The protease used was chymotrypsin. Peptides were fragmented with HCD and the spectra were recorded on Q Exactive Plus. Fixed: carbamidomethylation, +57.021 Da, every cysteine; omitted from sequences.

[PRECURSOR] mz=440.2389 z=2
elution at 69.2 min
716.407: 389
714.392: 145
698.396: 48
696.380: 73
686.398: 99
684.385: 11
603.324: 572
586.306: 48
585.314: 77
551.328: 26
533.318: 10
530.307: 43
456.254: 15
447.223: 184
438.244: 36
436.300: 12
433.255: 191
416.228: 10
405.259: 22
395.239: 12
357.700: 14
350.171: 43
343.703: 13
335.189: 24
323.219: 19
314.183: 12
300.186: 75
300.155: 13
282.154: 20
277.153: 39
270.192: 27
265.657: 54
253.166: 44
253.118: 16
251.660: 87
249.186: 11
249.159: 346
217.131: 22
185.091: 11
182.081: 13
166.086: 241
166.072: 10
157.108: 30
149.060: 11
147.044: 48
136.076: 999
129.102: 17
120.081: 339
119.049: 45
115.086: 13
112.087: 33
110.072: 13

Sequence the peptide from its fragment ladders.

In neutral form, the 2+ precursor at m/z 440.2389 has a mass of 878.463 Da.

y ladder as read from the C-terminus, with water plus a proton (19.018) as the base:
y1 166.086: +147.068 = F
y2 253.118: +87.032 = S
y3 350.171: +97.053 = P
y4 447.223: +97.052 = P
y5 603.324: +156.101 = R
y6 716.407: +113.083 = L/I
Whole peptide (MH+) minus the last y ion: 163.06 = Y

The b series goes from the N-terminus, and its starting value is a proton (1.007):
b2 277.153: +276.146 = possibly L/I + Y (order not shown)
b3 433.255: +156.102 = R
b4 530.307: +97.052 = P
b6 714.392: +184.085 = possibly P + S (order not shown)
Gap between the last b ion and the whole peptide (MH+, less water): 147.07 = F

With a calculated mass of 878.465 Da, YLRPPSF is the matched peptide. The ladders do not distinguish L from I.

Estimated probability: 99%
Labelled peaks:
| m/z | ion |
|---|---|
| 112.09 | Imm-R-NH3 |
| 120.08 | Imm-F |
| 136.08 | Imm-Y |
| 166.09 | y1 |
| 185.09 | int(PS) |
| 249.16 | a2 |
| 253.12 | y2 |
| 265.66 | b4(2+) |
| 270.19 | int(LR) |
| 277.15 | b2 |
| 314.18 | b5(2+) |
| 350.17 | y3 |
| 357.70 | b6(2+) |
| 405.26 | a3 |
| 416.23 | b3-NH3 |
| 433.26 | b3 |
| 438.24 | int(RPPS) |
| 447.22 | y4 |
| 530.31 | b4 |
| 585.31 | y5-H2O |
| 603.32 | y5 |
| 686.40 | a6 |
| 696.38 | b6-H2O |
| 698.40 | y6-H2O |
| 714.39 | b6 |
| 716.41 | y6 |